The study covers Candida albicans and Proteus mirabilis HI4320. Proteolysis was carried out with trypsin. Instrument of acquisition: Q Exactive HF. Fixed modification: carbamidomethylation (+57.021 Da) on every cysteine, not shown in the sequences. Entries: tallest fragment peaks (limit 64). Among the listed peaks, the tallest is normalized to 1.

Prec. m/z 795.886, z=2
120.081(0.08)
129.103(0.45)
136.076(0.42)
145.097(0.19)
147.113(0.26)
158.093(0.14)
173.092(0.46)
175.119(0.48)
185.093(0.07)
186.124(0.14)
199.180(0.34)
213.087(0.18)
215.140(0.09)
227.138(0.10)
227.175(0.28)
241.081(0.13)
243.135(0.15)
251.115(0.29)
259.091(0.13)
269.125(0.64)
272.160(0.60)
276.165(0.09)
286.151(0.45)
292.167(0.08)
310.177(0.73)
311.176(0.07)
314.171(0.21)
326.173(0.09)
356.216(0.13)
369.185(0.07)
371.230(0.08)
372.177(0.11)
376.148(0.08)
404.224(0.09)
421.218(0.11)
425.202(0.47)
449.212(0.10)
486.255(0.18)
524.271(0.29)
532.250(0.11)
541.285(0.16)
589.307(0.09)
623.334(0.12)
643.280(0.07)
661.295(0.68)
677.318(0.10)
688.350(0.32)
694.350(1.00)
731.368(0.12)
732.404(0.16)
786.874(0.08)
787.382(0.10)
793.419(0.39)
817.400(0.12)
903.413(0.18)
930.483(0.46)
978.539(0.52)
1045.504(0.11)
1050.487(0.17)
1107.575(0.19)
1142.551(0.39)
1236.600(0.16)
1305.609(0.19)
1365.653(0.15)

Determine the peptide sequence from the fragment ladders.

For the precursor at m/z 795.886 in charge state 2+, the neutral mass is 1589.757 Da.

y ladder from the C-terminus, baseline water + proton = 19.018:
y1 175.119: +156.101 = R
y2 276.165: +101.046 = T
y3 404.224: +128.059 = Q
y4 541.285: +137.061 = H
y5 688.350: +147.065 = F
y6 817.400: +129.050 = E
y7 930.483: +113.083 = L/I
y8 1045.504: +115.021 = D
y9 1142.551: +97.047 = P
y10 1305.609: +163.058 = Y
Step from the last y ion to MH+: 285.16 = a gap (could be E + R, or V + W, in either order)

b ladder (N-terminus first), start = proton (1.007):
b2 286.151: +285.144 = a gap (could be E + R, or V + W, in either order)
b3 449.212: +163.061 = Y
b5 661.295: +212.083 = a gap (could be D + P, in either order)
b7 903.413: +242.118 = a gap (could be E + L/I, or K + N, or N + Q, in either order)
b8 1050.487: +147.074 = F

Together the steps give [gap 285.144]YPDLEFHQTR, with each open stretch written as its mass. Each L may be isoleucine.

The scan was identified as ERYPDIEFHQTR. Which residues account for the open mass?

285.144 = ER (calculated 285.144)
Calculated mass 1589.759 Da; observed 1589.757 Da.

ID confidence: 0.99
Peak identities: 175.119 [y1] | 276.165 [y2] | 404.224 [y3] | 541.285 [y4] | 688.350 [y5] | 817.400 [y6] | 930.483 [y7] | 1045.504 [y8] | 1142.551 [y9] | 1305.609 [y10] | 731.368 [y11 2+] | 286.151 [b2] | 449.212 [b3] | 661.295 [b5] | 903.413 [b7] | 1050.487 [b8] | 158.093 [y1-NH3] | 269.125 [b2-NH3] | 643.280 [b5-H2O] | 421.218 [a3] | 786.874 [p-H2O 2+] | 787.382 [p-NH3 2+] | 376.148 [int. YPD] | 532.250 [int. RYPD] | 120.081 [imm(F)] | 136.076 [imm(Y)]
Likely interfering peptide: ILEEEGKVPATYSR (2+), giving 227.175 [b2] | 356.216 [b3] | 694.350 [y6] | 793.419 [y7] | 978.539 [y9] | 1107.575 [y10] | 1365.653 [y12]